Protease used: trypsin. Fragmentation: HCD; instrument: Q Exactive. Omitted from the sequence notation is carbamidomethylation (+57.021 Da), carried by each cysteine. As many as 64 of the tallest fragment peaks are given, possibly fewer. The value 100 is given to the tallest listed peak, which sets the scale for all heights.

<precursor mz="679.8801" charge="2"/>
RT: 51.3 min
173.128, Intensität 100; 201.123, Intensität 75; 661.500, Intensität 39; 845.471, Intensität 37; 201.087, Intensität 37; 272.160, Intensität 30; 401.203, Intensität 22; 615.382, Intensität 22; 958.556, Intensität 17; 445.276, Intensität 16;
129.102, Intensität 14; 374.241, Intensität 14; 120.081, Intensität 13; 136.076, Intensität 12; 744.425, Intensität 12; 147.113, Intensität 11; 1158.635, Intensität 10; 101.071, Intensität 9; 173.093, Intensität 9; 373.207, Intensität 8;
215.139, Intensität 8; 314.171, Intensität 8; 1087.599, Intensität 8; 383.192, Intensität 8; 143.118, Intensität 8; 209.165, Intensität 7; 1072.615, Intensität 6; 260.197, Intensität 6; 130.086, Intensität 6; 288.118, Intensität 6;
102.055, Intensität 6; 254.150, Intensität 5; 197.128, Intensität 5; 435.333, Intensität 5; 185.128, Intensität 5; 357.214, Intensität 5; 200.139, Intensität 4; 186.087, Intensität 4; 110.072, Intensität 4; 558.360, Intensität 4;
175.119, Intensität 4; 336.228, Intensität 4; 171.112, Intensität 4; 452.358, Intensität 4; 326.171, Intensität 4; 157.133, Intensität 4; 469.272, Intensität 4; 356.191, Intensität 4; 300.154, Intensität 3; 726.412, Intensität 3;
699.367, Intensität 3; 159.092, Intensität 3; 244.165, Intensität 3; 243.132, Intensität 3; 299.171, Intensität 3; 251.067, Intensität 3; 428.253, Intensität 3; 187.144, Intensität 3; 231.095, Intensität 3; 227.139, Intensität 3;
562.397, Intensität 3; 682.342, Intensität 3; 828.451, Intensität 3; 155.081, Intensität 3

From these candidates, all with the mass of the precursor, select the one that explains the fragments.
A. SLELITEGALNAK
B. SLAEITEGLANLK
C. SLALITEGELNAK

B fits best.

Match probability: 99%
Marked peaks: 102.06 imm. E, 129.10 y1-18, 130.09 y1-17, 143.12 internal-GL-28, 147.11 y1, 157.13 internal-LA-28, 171.11 internal-GL, 173.09 internal-AE-28, 173.13 a2, 185.13 internal-LA, 186.09 internal-AN, 187.14 internal-IT-28, 197.13 internal-IT-18, 201.09 internal-AE, 201.12 b2, 215.14 internal-IT, 231.10 internal-TE, 243.13 internal-EI, 244.17 a3, 254.15 b3-18, 260.20 y2, 272.16 b3, 288.12 internal-TEG, 299.17 internal-LAN, 300.15 internal-EGL, 314.17 internal-LAE, 356.19 internal-GLAN, 357.21 y3-17, 373.21 a4, 374.24 y3, 383.19 b4-18, 401.20 b4, 428.25 y4-17, 445.28 y4, 558.36 y5, 615.38 y6, 726.41 y7-18, 744.43 y7, 828.45 y8-17, 845.47 y8, 958.56 y9, 1087.60 y10, 1158.64 y11